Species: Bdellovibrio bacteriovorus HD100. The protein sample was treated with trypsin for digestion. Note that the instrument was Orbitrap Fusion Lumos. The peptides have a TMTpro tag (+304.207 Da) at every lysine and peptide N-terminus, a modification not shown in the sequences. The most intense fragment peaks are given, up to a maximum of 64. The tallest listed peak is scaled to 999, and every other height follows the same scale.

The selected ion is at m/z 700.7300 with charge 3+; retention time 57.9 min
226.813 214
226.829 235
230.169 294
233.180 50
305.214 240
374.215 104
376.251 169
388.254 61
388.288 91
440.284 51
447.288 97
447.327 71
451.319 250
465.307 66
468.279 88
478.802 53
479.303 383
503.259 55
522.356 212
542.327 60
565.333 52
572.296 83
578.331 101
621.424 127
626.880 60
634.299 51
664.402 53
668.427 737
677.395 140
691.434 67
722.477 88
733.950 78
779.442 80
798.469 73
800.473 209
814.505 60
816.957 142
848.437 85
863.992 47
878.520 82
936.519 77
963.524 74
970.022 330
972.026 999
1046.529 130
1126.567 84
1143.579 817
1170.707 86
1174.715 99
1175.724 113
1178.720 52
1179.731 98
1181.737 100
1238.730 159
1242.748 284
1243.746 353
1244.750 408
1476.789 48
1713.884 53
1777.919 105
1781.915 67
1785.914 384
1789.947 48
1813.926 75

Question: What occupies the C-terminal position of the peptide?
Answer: Arginine, symbol R.

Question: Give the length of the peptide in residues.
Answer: 13 residues.

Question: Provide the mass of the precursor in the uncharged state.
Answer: Multiplying (m/z − 1.00728) by 3 gives a neutral mass of 2099.168 Da.

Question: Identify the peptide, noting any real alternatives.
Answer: YGKPPTTLMEQAR
Est. probability: 99%

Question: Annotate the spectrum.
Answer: 305.214 cleaved tag | 374.215 y3 | 440.284 a1 | 468.279 b1 | 479.303 b3++ | 503.259 y4 | 572.296 y10++ | 626.880 b6++ | 634.299 y5 | 677.395 b7++ | 733.950 b8++ | 779.442 y11-H2O++ | 816.957 y12++ | 848.437 y7 | 863.992 b10++ | 963.524 b12++ | 1046.529 y9 | 1126.567 y10-NH3 | 1143.579 y10